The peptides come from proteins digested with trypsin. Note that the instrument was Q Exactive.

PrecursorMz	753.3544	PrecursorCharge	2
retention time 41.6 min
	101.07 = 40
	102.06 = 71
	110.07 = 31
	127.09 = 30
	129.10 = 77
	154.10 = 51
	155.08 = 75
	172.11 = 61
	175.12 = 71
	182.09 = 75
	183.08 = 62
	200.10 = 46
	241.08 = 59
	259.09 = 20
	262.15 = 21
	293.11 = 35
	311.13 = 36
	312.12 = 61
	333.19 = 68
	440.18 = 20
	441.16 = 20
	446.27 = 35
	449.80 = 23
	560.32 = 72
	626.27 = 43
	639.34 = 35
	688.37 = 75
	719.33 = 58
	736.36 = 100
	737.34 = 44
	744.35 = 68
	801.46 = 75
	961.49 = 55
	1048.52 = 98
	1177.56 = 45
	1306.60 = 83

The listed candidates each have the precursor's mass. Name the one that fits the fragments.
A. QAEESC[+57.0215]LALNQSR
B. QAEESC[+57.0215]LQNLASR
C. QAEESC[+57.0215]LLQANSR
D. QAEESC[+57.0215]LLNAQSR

B, QAEESC[+57.0215]LQNLASR. How many b and y ions match? 9 for A, 12 for B, 9 for C and 9 for D.

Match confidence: near certain
Peak annotations:
y1	175.12
y2	262.15
y3	333.19
y4	446.27
y5	560.32
y6	688.37
y7	801.46
y8	961.49
y9	1048.52
y10	1177.56
y11	1306.60
b2	200.10
b2-H2O	182.09
b2-NH3	183.08
b3-H2O	311.13
b3-NH3	312.12
b4-H2O	440.18
b4-NH3	441.16
a1	101.07
a2	172.11
precursor-H2O^2	744.35
internal-EE-H2O	241.08
internal-EE	259.09
imm E	102.06